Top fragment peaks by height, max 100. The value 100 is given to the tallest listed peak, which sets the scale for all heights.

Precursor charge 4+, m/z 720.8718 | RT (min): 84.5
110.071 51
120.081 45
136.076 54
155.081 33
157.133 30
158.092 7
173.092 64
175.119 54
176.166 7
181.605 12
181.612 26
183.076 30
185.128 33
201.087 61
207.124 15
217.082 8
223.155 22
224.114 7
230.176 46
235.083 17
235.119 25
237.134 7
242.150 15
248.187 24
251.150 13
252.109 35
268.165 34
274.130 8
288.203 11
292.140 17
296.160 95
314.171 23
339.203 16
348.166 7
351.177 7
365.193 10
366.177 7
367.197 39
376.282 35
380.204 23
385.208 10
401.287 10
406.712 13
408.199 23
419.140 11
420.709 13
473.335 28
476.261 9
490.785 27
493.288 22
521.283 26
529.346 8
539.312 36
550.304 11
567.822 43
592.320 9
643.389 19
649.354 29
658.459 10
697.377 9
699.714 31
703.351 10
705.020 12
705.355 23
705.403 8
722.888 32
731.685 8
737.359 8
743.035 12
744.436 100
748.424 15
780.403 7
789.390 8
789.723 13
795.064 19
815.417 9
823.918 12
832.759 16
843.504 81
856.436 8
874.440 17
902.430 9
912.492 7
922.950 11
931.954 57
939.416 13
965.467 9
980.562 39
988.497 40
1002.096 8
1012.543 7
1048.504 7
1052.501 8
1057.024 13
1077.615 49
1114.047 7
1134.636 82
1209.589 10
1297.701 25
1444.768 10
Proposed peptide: EALALGVNHIDTSDFYGPHVTNQIIR, probability 0.99
Mods: none; Chemical formula: C128H198N36O40; Theoretical neutral mass: 2879.4566 Da; Precursor error: +0.5 ppm; Intensity explained: 75%; Source protein: Pyridoxine 4-dehydrogenase (pdxI, P25906); Location: 44-69; Organism: Escherichia coli; Observed mass: 2879.458 Da; Stretches of unproven order: E1-A2, G6-V7
Interpreted peaks:
ion	m/z
y6	744.436
b3-H2O	296.160
y10	1134.636
y7	843.504
a2	173.092
b2	201.087
y16^2+	931.954
immonium Y	136.076
y1	175.119
immonium H	110.071
y9	1077.615
immonium F	120.081
y10^2+	567.822
y17^2+	988.497
b4-H2O	367.197
y8	980.562
y9^2+	539.312
int(NH)	252.109
int(GP)	155.081
int(AL)	185.128
y12^2+	722.888
b2-H2O	183.076
int(AL-CO)	157.133
y11^2+	649.354
y8^2+	490.785
int(PH)	235.119
y11	1297.701
y18^3+ isotope	705.355
int(GVNH)	408.199
b3	314.171
int(HI-CO)	223.155
y21^3+	795.064
y5	643.389
y15^2+	874.440
int(GPH)	292.140
y22^3+	832.759
int(PH-CO)	207.124
int(QI)	242.150
int(HI)	251.150
y18^2+	1057.024
y18^3+	705.020
y19^3+	743.035
y14^2+	823.918
int(DTSD)	419.140
y16-H2O^2+	922.950
y2	288.203
int(NHI)	365.193
b4	385.208
y12	1444.768
y3	401.287
b17^2+	902.430
int(DT)	217.082
y4	529.346
y23^3+	856.436
y1-NH3	158.092
y19^2+	1114.047
y18-NH3^2+	1048.504
int(VNH)	351.177
y13^2+	780.403
int(NH-CO)	224.114
int(HV)	237.134
int(HID)	366.177

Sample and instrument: Sample organism: Escherichia coli. The sample: strain: DH5-alpha; material: cell lysate digest; medium: LB broth. Digest: trypsin. Instrument: Orbitrap Fusion, HCD.